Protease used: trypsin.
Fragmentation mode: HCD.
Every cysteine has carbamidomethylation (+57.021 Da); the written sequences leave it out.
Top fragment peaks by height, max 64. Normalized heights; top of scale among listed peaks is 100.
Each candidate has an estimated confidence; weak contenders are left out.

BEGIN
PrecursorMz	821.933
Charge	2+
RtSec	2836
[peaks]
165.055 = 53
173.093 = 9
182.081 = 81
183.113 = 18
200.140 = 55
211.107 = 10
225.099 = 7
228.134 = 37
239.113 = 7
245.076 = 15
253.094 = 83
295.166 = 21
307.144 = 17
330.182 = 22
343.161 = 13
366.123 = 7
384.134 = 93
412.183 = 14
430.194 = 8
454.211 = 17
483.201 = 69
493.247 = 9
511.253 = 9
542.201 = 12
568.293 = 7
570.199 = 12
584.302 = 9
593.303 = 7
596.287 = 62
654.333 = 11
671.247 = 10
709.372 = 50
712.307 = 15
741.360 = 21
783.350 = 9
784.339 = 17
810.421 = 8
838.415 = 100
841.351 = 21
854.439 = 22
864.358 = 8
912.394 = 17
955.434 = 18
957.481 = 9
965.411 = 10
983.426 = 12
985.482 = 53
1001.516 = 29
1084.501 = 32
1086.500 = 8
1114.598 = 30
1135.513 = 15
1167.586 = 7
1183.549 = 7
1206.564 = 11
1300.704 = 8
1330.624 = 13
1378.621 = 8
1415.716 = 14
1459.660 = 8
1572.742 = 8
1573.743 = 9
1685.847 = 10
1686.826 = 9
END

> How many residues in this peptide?
Residue count: 14.

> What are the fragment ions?
200.140 → a2+
211.107 → b2-NH3+
228.134 → b2+
307.144 → y2+
343.161 → b3+
412.183 → b4-H2O+
430.194 → b4+
454.211 → y3+
511.253 → b5-H2O+
654.333 → y5+
741.360 → y6+
854.439 → y7+
1001.516 → y8+
1114.598 → y9+
1300.704 → y11+
1415.716 → y12+

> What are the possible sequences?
{"NLDSVLFLSSLFCK": "99%"}

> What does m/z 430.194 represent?
The peak at m/z 430.194 belongs to b4+, i.e. the first 4 residues (NLDS), charge 1+.

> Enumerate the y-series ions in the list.
y2, y3, y5, y6, y7, y8, y9, y11 and y12.